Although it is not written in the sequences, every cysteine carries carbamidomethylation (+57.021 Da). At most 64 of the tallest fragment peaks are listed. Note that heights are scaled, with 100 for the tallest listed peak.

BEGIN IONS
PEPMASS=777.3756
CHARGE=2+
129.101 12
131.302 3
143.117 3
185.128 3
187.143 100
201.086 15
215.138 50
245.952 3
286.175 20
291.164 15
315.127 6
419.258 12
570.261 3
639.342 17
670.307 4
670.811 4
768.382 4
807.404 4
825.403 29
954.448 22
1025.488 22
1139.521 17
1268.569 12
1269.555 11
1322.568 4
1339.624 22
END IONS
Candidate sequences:
#1 TLAENAEGEGYKGSK (near certain, 99%)
Precursor mass error: -0.2 ppm | Explained intensity: 90% | Cleavages seen: 10 of 14 | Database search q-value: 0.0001 | Species: Aedes aegypti | Observed mass: 1552.737 Da | Order taken from the database: T1-L2, G10-Y11, G13-K15
Annotation: y3 291.16, y4 419.26, y6 639.34, y7 768.38, y8 825.40, y9 954.45, y10 1025.49, y11 1139.52, y11^2+ 570.26, y12 1268.57, y13^2+ 670.31, b2 215.14, b3 286.18, y1-H2O 129.10, y8-H2O 807.40, y13-NH3 1322.57, a2 187.14, internal-LA 185.13, internal-AE 201.09, internal-AEN 315.13, y13^2+ isotope 670.81

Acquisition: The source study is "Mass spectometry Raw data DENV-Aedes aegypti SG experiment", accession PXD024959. The study's record names Aedes aegypti and Dengue virus. Peptides were generated by digestion with trypsin.